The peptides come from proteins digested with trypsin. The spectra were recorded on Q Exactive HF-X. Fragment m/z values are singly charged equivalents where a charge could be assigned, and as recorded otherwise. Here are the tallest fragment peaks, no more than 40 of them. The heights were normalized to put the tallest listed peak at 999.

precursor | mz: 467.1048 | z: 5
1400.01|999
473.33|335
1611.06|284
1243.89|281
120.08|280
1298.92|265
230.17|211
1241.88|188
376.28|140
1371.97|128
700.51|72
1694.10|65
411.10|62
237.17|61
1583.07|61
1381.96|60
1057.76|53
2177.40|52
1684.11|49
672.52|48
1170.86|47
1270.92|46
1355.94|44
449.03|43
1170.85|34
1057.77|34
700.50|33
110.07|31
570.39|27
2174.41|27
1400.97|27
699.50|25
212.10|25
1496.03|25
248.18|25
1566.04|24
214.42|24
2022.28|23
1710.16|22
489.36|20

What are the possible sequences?
(tmt)-K(tmt)IK(tmt)LQTPNTFPK(tmt)
Confidence in the match: very strong
Alternatives: nothing close

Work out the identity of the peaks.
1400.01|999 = unknown
473.33|335 = y2
1611.06|284 = b8
1243.89|281 = unknown
120.08|280 = immonium F
1298.92|265 = b5
230.17|211 = tag ion
1241.88|188 = unknown
376.28|140 = y1
1371.97|128 = unknown
700.51|72 = b2
1694.10|65 = b9-H2O
411.10|62 = unknown
237.17|61 = y2++
1583.07|61 = a8
1381.96|60 = b6-H2O
1057.76|53 = unknown
2177.40|52 = unknown
1684.11|49 = unknown
672.52|48 = a2
1170.86|47 = b4
1270.92|46 = a5
1355.94|44 = unknown
449.03|43 = unknown
1170.85|34 = unknown
1057.77|34 = b3
700.50|33 = unknown
110.07|31 = unknown
570.39|27 = unknown
2174.41|27 = unknown
1400.97|27 = unknown
699.50|25 = unknown
212.10|25 = unknown
1496.03|25 = unknown
248.18|25 = unknown
1566.04|24 = unknown
214.42|24 = unknown
2022.28|23 = unknown
1710.16|22 = unknown
489.36|20 = unknown